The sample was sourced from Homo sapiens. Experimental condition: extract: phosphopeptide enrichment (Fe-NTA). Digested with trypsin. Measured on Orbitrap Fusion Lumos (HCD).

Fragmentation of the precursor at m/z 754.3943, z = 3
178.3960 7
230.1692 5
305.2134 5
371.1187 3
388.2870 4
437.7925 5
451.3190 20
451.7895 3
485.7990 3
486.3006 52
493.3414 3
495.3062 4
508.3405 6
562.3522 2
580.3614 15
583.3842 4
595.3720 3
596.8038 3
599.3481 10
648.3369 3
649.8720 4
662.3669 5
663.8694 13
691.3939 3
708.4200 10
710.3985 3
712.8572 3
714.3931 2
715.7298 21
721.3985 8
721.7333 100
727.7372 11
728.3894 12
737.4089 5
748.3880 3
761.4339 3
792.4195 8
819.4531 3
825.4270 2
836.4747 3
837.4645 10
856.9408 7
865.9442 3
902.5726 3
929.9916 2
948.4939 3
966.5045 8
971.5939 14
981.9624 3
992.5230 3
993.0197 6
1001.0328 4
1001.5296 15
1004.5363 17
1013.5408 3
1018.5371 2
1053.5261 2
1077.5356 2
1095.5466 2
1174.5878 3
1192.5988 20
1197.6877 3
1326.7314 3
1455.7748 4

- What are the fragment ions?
  y1 +K[TMTpro] 451.32, y2 +E 580.36, y3 +Q 708.42, y4 +E 837.46, y5 +E 966.50, y6 +E 1095.55, y7 +P 1192.60, y7(2+) 596.80, b6 902.57, b6(2+) 451.79, b9(2+) +S[Phospho]PE 648.34, b10(2+) +E 712.86, y2-H2O 562.35, y3-NH3 691.39, y4-H2O 819.45, y5-H2O 948.49, y6-H2O 1077.54, y7-H2O 1174.59, b7-H3PO4 971.59, b7-H3PO4(2+) 486.30, b9-H3PO4 1197.69, b9-H3PO4(2+) 599.35, b10-H3PO4 1326.73, b10-H3PO4(2+) 663.87, b11-H3PO4 1455.77, b11-H3PO4(2+) 728.39, b12-H3PO4(2+) 792.42, b13-H3PO4(2+) 856.94, precursor-H3PO4(3+) 721.73, precursor-H2O(3+) 748.39, cleaved tag 305.21

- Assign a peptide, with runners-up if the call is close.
  [TMTpro]-RILGSAS[Phospho]PEEEQEK[TMTpro]
Confidence in the match: 0.99

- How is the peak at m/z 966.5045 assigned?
  m/z 966.5045 is labelled y5, which refers to the last 5 residues (EEQEK), charge 1+.